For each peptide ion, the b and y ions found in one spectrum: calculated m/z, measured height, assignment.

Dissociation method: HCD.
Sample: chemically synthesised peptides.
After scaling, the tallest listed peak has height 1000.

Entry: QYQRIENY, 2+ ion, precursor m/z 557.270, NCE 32
182.081 729 y1
288.648 25 b4^2
292.129 123 b2
296.124 284 y2
409.711 86 b6^2
420.188 37 b3
425.167 25 y3
466.733 704 b7^2
576.289 210 b4
689.373 74 b5
694.352 358 y5
818.416 370 b6
822.410 1000 y6
932.458 198 b7
985.474 296 y7

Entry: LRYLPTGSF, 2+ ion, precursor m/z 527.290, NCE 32
166.086 1000 y1
253.118 340 y2
270.192 100 b2
273.674 20 b4^2
310.140 50 y3
322.200 40 b5^2
372.724 30 b6^2
401.235 20 b7^2
411.187 40 y4
433.256 130 b3
444.751 20 b8^2
508.240 270 y5
546.340 770 b4
643.393 30 b5
744.440 320 b6
801.462 550 b7
888.494 430 b8

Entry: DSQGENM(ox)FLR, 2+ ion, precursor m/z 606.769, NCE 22
175.119 190 y1
203.066 90 b2
288.203 80 y2
331.125 80 b3
388.146 80 b4
435.271 130 y3
505.740 470 y8^2
517.189 50 b5
549.256 100 y9^2
582.307 80 y4
631.232 20 b6
696.350 300 y5
778.267 30 b7
825.392 160 y6
882.414 1000 y7
925.336 20 b8
1010.472 80 y8
1038.420 50 b9

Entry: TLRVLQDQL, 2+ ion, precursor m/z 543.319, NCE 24
132.102 170 y1
215.139 130 b2
260.160 130 y2
356.229 100 b6^2
371.240 220 b3
375.187 200 y3
413.743 440 b7^2
470.309 140 b4
477.772 780 b8^2
503.246 140 y4
583.393 660 b5
616.330 50 y5
711.451 1000 b6
715.398 60 y6
826.478 460 b7
871.500 130 y7
954.537 350 b8

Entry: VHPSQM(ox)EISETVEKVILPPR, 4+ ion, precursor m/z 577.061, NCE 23
175.119 20 y1
185.116 10 y3^2
237.135 120 b2
241.658 20 y4^2
348.660 130 b6^2
369.224 240 y3
413.182 250 b7^2
469.724 130 b8^2
476.303 10 y8^2
482.309 140 y4
513.240 40 b9^2
537.928 30 b14^3
549.278 100 b5
576.361 110 y10^2
586.322 50 y15^3
595.393 70 y5
628.285 20 b11^2
640.882 100 y11^2
646.340 30 b17^3
684.398 1000 y12^2
690.370 140 y18^3
696.313 60 b6
740.940 230 y13^2
805.462 130 y14^2
806.388 60 b14^2
825.356 200 b7
855.922 150 b15^2
912.464 90 b16^2
938.440 40 b8

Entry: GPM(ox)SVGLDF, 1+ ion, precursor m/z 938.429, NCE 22
281.113 21 y2
302.117 167 b3
389.149 156 b4
451.219 21 y4
488.217 833 b5
545.239 260 b6
550.287 135 y5
637.319 177 y6
658.323 938 b7
773.350 1000 b8
784.355 83 y7
881.407 31 y8